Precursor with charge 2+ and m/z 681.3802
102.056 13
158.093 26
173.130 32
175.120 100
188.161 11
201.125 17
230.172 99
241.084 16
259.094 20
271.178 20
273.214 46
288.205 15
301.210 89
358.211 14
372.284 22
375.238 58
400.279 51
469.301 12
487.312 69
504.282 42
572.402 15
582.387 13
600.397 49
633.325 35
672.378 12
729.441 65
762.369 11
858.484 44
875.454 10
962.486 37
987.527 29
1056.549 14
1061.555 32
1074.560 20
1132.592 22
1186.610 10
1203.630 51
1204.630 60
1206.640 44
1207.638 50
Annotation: 102.056 Imm-E, 158.093 y1-NH3, 173.130 int SI-CO, 175.120 y1, 201.125 int SI, 230.172 tag ion, 241.084 int EE-H2O, 259.094 int EE, 271.178 y2-NH3, 273.214 a1, 288.205 y2, 301.210 b1, 358.211 y3-NH3, 372.284 a2, 375.238 y3, 400.279 b2, 469.301 b3-H2O, 487.312 b3, 504.282 y4, 572.402 a4, 582.387 b4-H2O, 600.397 b4, 633.325 y5, 672.378 precursor-H2O(2+), 729.441 b5, 762.369 y6, 858.484 b6, 875.454 y7, 962.486 y8, 987.527 b7, 1056.549 b8-H2O, 1061.555 y9, 1074.560 b8
Best hit: (tmt)-AVSIEEESLR - 99%
Mods: a TMT 6/10/11-plex tag on the N-terminus | Calculated monoisotopic mass: 1360.7401 Da | Mass error: +4.2 ppm | Share of listed intensity explained: 82% | Protein: Radical SAM domain protein (Dhaf_3350, B8G2L8) | Protein positions: 181-190 | Precursor neutral mass: 1360.746 Da | Order taken from the database: none

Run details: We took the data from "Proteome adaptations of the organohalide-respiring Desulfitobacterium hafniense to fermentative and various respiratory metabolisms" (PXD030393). The biological source of the sample is Desulfitobacterium hafniense DCB-2. Experimental condition: strain: DCB-2; material: cells; extract: OFF-Gel peptide fraction; fraction: 01. Cleaved with trypsin. The spectra come from Orbitrap Fusion Lumos, and fragmentation was by HCD.